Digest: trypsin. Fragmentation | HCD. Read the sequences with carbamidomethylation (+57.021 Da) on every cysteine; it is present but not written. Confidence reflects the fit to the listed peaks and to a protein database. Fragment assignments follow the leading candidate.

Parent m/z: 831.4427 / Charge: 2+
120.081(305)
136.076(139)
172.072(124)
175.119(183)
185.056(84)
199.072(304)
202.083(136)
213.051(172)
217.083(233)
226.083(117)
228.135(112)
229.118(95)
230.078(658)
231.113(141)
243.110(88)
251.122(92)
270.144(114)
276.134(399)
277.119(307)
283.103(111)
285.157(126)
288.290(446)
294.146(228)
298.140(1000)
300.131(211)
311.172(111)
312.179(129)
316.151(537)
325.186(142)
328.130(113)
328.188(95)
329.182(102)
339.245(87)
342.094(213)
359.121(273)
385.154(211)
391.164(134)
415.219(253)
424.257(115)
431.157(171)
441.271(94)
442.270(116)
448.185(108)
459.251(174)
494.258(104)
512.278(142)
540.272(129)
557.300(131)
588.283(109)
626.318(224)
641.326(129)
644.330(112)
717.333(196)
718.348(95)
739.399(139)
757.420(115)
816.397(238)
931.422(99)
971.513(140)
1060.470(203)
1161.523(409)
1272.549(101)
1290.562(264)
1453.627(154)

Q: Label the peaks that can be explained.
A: 294.146 = y2, 217.083 = b2, 316.151 = b3, 415.219 = b4, 644.330 = b6, 757.420 = b7, 971.513 = b9, 276.134 = y2-H2O, 277.119 = y2-NH3, 391.164 = y3-NH3, 448.185 = y4-NH3, 199.072 = b2-H2O, 298.140 = b3-H2O, 626.318 = b6-H2O, 739.399 = b7-H2O, 285.157 = internal LGN, 300.131 = internal GNQ, 311.172 = internal VQT-H2O, 328.188 = internal LVD, 329.182 = internal VQT, 441.271 = internal LVDL, 442.270 = internal VQTL, 120.081 = imm(F)

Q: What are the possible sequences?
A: DTVVQTLVDLLGNQF
Confidence in the match: 99%
Other contenders: none
Likely also present: DNEFMTADNYETEDVEEFHR (3+, m/z 831.01): 175.119 = y1, 230.078 = b2, 312.179 = y2, 359.121 = b3, 459.251 = y3, 717.333 = y5, 1060.470 = y8, 1161.523 = y9, 1290.562 = y10, 1453.627 = y11